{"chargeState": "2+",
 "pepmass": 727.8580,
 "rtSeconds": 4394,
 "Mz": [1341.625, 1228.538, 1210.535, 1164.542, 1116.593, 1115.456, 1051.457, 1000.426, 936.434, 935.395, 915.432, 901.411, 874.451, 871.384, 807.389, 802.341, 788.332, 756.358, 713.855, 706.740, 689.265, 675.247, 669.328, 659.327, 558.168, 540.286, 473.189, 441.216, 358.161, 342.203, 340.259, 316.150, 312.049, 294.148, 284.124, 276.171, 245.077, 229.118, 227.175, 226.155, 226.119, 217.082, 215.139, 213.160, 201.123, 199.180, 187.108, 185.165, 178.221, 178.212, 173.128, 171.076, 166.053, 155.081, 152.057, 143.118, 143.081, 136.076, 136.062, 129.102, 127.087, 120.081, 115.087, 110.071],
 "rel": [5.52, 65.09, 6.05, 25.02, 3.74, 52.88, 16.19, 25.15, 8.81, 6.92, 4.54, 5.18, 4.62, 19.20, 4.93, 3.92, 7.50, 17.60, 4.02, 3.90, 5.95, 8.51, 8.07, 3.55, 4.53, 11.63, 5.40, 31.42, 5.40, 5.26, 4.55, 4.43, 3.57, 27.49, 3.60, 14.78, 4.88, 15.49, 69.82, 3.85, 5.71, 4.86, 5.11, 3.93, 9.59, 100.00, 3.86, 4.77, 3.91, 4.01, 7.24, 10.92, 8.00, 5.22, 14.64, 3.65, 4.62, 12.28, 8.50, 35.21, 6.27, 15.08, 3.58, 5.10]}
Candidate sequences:
1. LLLDEDSEVFKM(ox), probability 99%
Modifications: oxidation on M12; Formula: C64H103N13O23S; Calculated monoisotopic mass: 1453.7010 Da; Intensity explained: 73%; Bond coverage: 11 of 11; Measured neutral mass: 1453.701 Da
Annotation: 199.180 = a2, 227.175 = b2, 1228.538 = y10, 1115.456 = y9, 441.216 = y3, 294.148 = y2, 1000.426 = y8, 1164.542 = y10-64, 871.384 = y7, 756.358 = y6, 1051.457 = y9-64, 229.118 = int(LD), 120.081 = immonium F, 276.171 = int(FK), 540.286 = y4, 201.123 = int(LD-28), 936.434 = y8-64, 669.328 = y5, 166.053 = y1, 1210.535 = y10-18, 1341.625 = y11, 358.161 = int(LDE), 473.189 = int(LDED), 342.203 = int(LLD), 807.389 = y7-64, 245.077 = int(DE), 217.082 = int(SE), 340.259 = b3, 915.432 = b8, 316.150 = int(SEV)

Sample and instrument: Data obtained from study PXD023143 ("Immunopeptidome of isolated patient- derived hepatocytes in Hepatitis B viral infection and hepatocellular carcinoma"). Taxon: Homo sapiens. Sample conditions: extract: HLA-I bound peptides (immunoprecipitation). Enzyme: none (no digestion step). Data were collected with HCD fragmentation on Orbitrap Fusion Lumos.